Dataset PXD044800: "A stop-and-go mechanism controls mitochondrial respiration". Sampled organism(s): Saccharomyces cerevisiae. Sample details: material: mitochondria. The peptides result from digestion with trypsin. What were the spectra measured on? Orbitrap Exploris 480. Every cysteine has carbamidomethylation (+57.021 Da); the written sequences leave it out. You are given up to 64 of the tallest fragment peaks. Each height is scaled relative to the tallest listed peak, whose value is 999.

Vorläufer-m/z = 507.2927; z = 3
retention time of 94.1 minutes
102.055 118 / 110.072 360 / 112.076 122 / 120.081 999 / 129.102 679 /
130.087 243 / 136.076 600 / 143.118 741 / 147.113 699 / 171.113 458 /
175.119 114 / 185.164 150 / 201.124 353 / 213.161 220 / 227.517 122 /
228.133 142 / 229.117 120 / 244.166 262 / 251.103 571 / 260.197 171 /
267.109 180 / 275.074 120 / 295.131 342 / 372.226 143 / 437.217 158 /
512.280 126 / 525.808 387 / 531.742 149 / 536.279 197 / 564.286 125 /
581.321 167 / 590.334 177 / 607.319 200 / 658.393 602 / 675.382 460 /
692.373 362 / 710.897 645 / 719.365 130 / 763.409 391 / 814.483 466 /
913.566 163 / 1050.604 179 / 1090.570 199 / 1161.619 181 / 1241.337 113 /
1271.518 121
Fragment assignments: y1+ +K = 147.113, y2+ +I = 260.197, y6+ = 658.393, y7+ +K(fo) = 814.483, y9+ +HV = 1050.604, y9++ = 525.808, y10++ +E = 590.334, y12++ +GI = 675.382, y13++ +A = 710.897, b2+ +VA = 171.113, b3+ +G = 228.133, b6+ +IEH = 607.319, y1-H2O+ = 129.102, y1-NH3+ = 130.087, y10-H2O++ = 581.321, a2+ = 143.118, internal-EH = 267.109, internal-GIEH = 437.217, imm(E) = 102.055, imm(H) = 110.072, imm(F) = 120.081
Top candidate: VAGIEHVK(fo)PPGFIK
Conf.: 0.90
Formula: C72H114N18O18
Calculated monoisotopic mass: 1518.8558 Da
Explained intensity: 60%
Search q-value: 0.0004
Protein's organism: Saccharomyces cerevisiae
Neutral mass: 1518.856 Da
Order not fixed by the main ion series: P9-F12